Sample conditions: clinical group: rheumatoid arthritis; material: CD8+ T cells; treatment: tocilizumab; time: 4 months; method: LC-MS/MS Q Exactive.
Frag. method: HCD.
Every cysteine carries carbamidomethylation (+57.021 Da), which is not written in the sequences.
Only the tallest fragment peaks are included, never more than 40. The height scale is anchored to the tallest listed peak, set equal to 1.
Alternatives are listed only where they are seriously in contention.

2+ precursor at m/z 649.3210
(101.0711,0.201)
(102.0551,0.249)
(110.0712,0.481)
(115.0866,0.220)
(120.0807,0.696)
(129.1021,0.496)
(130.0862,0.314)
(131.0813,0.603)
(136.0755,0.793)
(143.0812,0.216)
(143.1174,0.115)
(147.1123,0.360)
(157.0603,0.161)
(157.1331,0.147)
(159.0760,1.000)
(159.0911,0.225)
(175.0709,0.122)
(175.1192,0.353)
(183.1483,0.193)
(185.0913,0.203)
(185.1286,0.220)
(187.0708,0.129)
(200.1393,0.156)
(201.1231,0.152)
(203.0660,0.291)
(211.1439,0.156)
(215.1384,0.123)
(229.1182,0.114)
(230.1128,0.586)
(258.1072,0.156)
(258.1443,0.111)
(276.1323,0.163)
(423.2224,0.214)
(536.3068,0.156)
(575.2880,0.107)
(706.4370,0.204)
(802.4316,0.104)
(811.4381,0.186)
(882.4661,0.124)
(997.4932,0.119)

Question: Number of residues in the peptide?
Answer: 13 residues.

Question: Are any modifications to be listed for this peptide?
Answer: None to report.

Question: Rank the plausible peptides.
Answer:
  SAAADAGFALFEK, probability 99%

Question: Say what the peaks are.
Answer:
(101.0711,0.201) none
(102.0551,0.249) immonium E
(110.0712,0.481) none
(115.0866,0.220) internal AA-28
(120.0807,0.696) immonium F
(129.1021,0.496) y1-18
(130.0862,0.314) y1-17
(131.0813,0.603) a2
(136.0755,0.793) none
(143.0812,0.216) internal AA
(143.1174,0.115) none
(147.1123,0.360) y1
(157.0603,0.161) none
(157.1331,0.147) internal AL-28
(159.0760,1.000) b2
(159.0911,0.225) none
(175.0709,0.122) none
(175.1192,0.353) none
(183.1483,0.193) none
(185.0913,0.203) none
(185.1286,0.220) internal AL
(187.0708,0.129) internal AD
(200.1393,0.156) none
(201.1231,0.152) none
(203.0660,0.291) none
(211.1439,0.156) none
(215.1384,0.123) none
(229.1182,0.114) none
(230.1128,0.586) b3
(258.1072,0.156) internal AAD
(258.1443,0.111) y2-18
(276.1323,0.163) internal AGF
(423.2224,0.214) y3
(536.3068,0.156) y4
(575.2880,0.107) none
(706.4370,0.204) none
(802.4316,0.104) none
(811.4381,0.186) y7
(882.4661,0.124) y8
(997.4932,0.119) y9